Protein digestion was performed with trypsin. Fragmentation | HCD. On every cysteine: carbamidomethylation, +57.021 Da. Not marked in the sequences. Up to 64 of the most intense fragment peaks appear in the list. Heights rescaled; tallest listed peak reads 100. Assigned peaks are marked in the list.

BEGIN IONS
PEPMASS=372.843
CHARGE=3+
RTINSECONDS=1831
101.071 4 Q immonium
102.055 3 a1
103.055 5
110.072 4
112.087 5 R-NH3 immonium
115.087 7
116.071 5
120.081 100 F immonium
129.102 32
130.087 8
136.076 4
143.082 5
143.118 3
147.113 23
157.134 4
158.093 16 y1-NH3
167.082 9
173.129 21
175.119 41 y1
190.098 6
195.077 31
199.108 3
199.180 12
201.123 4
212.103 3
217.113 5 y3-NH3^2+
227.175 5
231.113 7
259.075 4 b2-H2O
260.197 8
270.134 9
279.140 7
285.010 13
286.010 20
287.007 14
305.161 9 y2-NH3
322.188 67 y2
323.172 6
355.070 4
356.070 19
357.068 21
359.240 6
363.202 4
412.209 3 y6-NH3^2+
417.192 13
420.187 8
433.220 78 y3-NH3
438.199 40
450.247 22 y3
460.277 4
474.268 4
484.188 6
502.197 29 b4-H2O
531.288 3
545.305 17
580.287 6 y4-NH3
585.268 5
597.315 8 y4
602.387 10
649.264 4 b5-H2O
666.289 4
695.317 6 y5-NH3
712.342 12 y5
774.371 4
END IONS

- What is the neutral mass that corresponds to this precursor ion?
  The expression (m/z − 1.00728) × 3 evaluates to 1115.507 Da.

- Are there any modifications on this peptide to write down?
  Yes, the peptide carries oxidation on M2.

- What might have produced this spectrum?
  EM(+15.99)KDFQFR
Posterior probability: 0.99

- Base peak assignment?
  m/z 120.081 is identified as F immonium, representing the immonium ion of phenylalanine.